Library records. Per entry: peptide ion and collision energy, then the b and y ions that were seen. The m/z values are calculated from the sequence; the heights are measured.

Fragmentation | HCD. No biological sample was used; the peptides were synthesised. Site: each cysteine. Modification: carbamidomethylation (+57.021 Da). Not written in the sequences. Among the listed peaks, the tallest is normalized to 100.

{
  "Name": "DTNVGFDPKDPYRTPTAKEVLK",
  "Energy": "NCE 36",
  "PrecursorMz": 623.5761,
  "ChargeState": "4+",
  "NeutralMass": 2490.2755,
  "ions": [
  {"productMz": 1031.552, "h": 10, "annotation": "y18²⁺"},
  {"productMz": 1003.041, "h": 2, "annotation": "y17²⁺"},
  {"productMz": 929.507, "h": 6, "annotation": "y16²⁺"},
  {"productMz": 885.540, "h": 3, "annotation": "y8"},
  {"productMz": 871.994, "h": 37, "annotation": "y15²⁺"},
  {"productMz": 852.405, "h": 4, "annotation": "b15²⁺"},
  {"productMz": 823.467, "h": 8, "annotation": "y14²⁺"},
  {"productMz": 782.397, "h": 2, "annotation": "b21³⁺"},
  {"productMz": 759.420, "h": 38, "annotation": "y13²⁺"},
  {"productMz": 759.074, "h": 7, "annotation": "y20³⁺"},
  {"productMz": 721.060, "h": 14, "annotation": "y19³⁺"},
  {"productMz": 701.906, "h": 100, "annotation": "y12²⁺"},
  {"productMz": 688.037, "h": 49, "annotation": "y18³⁺"},
  {"productMz": 669.030, "h": 4, "annotation": "y17³⁺"},
  {"productMz": 653.380, "h": 3, "annotation": "y11²⁺"},
  {"productMz": 620.007, "h": 3, "annotation": "y16³⁺"},
  {"productMz": 616.403, "h": 2, "annotation": "y5"},
  {"productMz": 581.665, "h": 87, "annotation": "y15³⁺"},
  {"productMz": 549.314, "h": 6, "annotation": "y14³⁺"},
  {"productMz": 488.308, "h": 5, "annotation": "y4"},
  {"productMz": 487.215, "h": 1, "annotation": "b5"},
  {"productMz": 468.273, "h": 8, "annotation": "y12³⁺"},
  {"productMz": 443.274, "h": 2, "annotation": "y8²⁺"},
  {"productMz": 430.193, "h": 8, "annotation": "b4"},
  {"productMz": 359.265, "h": 12, "annotation": "y3"},
  {"productMz": 331.125, "h": 33, "annotation": "b3"},
  {"productMz": 260.197, "h": 30, "annotation": "y2"},
  {"productMz": 217.082, "h": 46, "annotation": "b2"},
  {"productMz": 147.113, "h": 57, "annotation": "y1"}
]
}

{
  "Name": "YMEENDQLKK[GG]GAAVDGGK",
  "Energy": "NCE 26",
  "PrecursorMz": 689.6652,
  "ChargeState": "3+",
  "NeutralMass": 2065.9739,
  "ions": [
  {"productMz": 1044.580, "h": 1, "annotation": "y10"},
  {"productMz": 1023.409, "h": 1, "annotation": "b8"},
  {"productMz": 952.463, "h": 22, "annotation": "y17²⁺"},
  {"productMz": 916.485, "h": 4, "annotation": "y9"},
  {"productMz": 903.920, "h": 2, "annotation": "b15²⁺"},
  {"productMz": 886.942, "h": 100, "annotation": "y16²⁺"},
  {"productMz": 822.421, "h": 24, "annotation": "y15²⁺"},
  {"productMz": 757.900, "h": 12, "annotation": "y14²⁺"},
  {"productMz": 725.835, "h": 1, "annotation": "b11²⁺"},
  {"productMz": 700.878, "h": 5, "annotation": "y13²⁺"},
  {"productMz": 697.324, "h": 3, "annotation": "b10²⁺"},
  {"productMz": 674.347, "h": 8, "annotation": "y8"},
  {"productMz": 643.365, "h": 4, "annotation": "y12²⁺"},
  {"productMz": 617.325, "h": 2, "annotation": "y7"},
  {"productMz": 579.336, "h": 2, "annotation": "y11²⁺"},
  {"productMz": 553.196, "h": 2, "annotation": "b4"},
  {"productMz": 546.288, "h": 3, "annotation": "y6"},
  {"productMz": 522.793, "h": 5, "annotation": "y10²⁺"},
  {"productMz": 475.251, "h": 1, "annotation": "y5"},
  {"productMz": 458.746, "h": 2, "annotation": "y9²⁺"},
  {"productMz": 424.154, "h": 5, "annotation": "b3"},
  {"productMz": 376.183, "h": 3, "annotation": "y4"},
  {"productMz": 295.111, "h": 13, "annotation": "b2"},
  {"productMz": 261.156, "h": 6, "annotation": "y3"}
]
}

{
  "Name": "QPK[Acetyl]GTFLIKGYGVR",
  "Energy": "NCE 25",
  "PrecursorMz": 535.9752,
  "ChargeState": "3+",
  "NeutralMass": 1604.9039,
  "ions": [
  {"productMz": 792.473, "h": 4, "annotation": "y7"},
  {"productMz": 739.430, "h": 1, "annotation": "y13²⁺"},
  {"productMz": 701.362, "h": 1, "annotation": "b6"},
  {"productMz": 690.904, "h": 24, "annotation": "y12²⁺"},
  {"productMz": 679.389, "h": 14, "annotation": "y6"},
  {"productMz": 605.851, "h": 100, "annotation": "y11²⁺"},
  {"productMz": 577.340, "h": 9, "annotation": "y10²⁺"},
  {"productMz": 551.294, "h": 32, "annotation": "y5"},
  {"productMz": 526.816, "h": 11, "annotation": "y9²⁺"},
  {"productMz": 494.272, "h": 1, "annotation": "y4"},
  {"productMz": 453.282, "h": 5, "annotation": "y8²⁺"},
  {"productMz": 396.740, "h": 7, "annotation": "y7²⁺"},
  {"productMz": 340.198, "h": 17, "annotation": "y6²⁺"},
  {"productMz": 331.209, "h": 1, "annotation": "y3"},
  {"productMz": 175.119, "h": 1, "annotation": "y1"}
]
}

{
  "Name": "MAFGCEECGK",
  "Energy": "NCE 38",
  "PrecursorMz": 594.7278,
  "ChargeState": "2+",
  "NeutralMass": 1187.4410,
  "ions": [
  {"productMz": 1057.408, "h": 15, "annotation": "y9"},
  {"productMz": 986.371, "h": 35, "annotation": "y8"},
  {"productMz": 839.302, "h": 100, "annotation": "y7"},
  {"productMz": 782.281, "h": 30, "annotation": "y6"},
  {"productMz": 622.250, "h": 29, "annotation": "y5"},
  {"productMz": 493.689, "h": 3, "annotation": "y8²⁺"},
  {"productMz": 493.208, "h": 36, "annotation": "y4"},
  {"productMz": 391.644, "h": 5, "annotation": "y6²⁺"},
  {"productMz": 364.165, "h": 95, "annotation": "y3"},
  {"productMz": 350.153, "h": 7, "annotation": "b3"},
  {"productMz": 204.134, "h": 26, "annotation": "y2"},
  {"productMz": 203.085, "h": 57, "annotation": "b2"},
  {"productMz": 147.113, "h": 10, "annotation": "y1"}
]
}

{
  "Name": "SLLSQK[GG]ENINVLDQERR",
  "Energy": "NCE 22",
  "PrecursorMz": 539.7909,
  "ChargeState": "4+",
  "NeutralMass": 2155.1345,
  "ions": [
  {"productMz": 1014.521, "h": 1, "annotation": "b8"},
  {"productMz": 878.458, "h": 1, "annotation": "y13²⁺"},
  {"productMz": 814.429, "h": 5, "annotation": "y12²⁺"},
  {"productMz": 693.360, "h": 4, "annotation": "y11²⁺"},
  {"productMz": 690.375, "h": 1, "annotation": "y16³⁺"},
  {"productMz": 652.680, "h": 100, "annotation": "y15³⁺"},
  {"productMz": 628.839, "h": 8, "annotation": "y10²⁺"},
  {"productMz": 614.985, "h": 45, "annotation": "y14³⁺"},
  {"productMz": 585.975, "h": 5, "annotation": "y13³⁺"},
  {"productMz": 571.817, "h": 4, "annotation": "y9²⁺"},
  {"productMz": 564.306, "h": 1, "annotation": "b9²⁺"},
  {"productMz": 543.289, "h": 5, "annotation": "y12³⁺"},
  {"productMz": 515.275, "h": 18, "annotation": "y8²⁺"},
  {"productMz": 507.764, "h": 1, "annotation": "b8²⁺"},
  {"productMz": 458.254, "h": 3, "annotation": "y7²⁺"},
  {"productMz": 450.743, "h": 1, "annotation": "b7²⁺"},
  {"productMz": 408.720, "h": 2, "annotation": "y6²⁺"},
  {"productMz": 314.207, "h": 4, "annotation": "b3"},
  {"productMz": 294.664, "h": 1, "annotation": "y4²⁺"},
  {"productMz": 201.123, "h": 21, "annotation": "b2"}
]
}

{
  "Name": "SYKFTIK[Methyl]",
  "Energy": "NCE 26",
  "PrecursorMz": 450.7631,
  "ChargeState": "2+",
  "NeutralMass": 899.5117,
  "ions": [
  {"productMz": 813.487, "h": 4, "annotation": "y6"},
  {"productMz": 740.398, "h": 2, "annotation": "b6"},
  {"productMz": 650.424, "h": 100, "annotation": "y5"},
  {"productMz": 627.314, "h": 4, "annotation": "b5"},
  {"productMz": 526.266, "h": 3, "annotation": "b4"},
  {"productMz": 522.329, "h": 68, "annotation": "y4"},
  {"productMz": 407.247, "h": 27, "annotation": "y6²⁺"},
  {"productMz": 379.198, "h": 4, "annotation": "b3"},
  {"productMz": 375.260, "h": 12, "annotation": "y3"},
  {"productMz": 325.715, "h": 38, "annotation": "y5²⁺"},
  {"productMz": 274.213, "h": 4, "annotation": "y2"},
  {"productMz": 251.103, "h": 16, "annotation": "b2"},
  {"productMz": 161.128, "h": 13, "annotation": "y1"}
]
}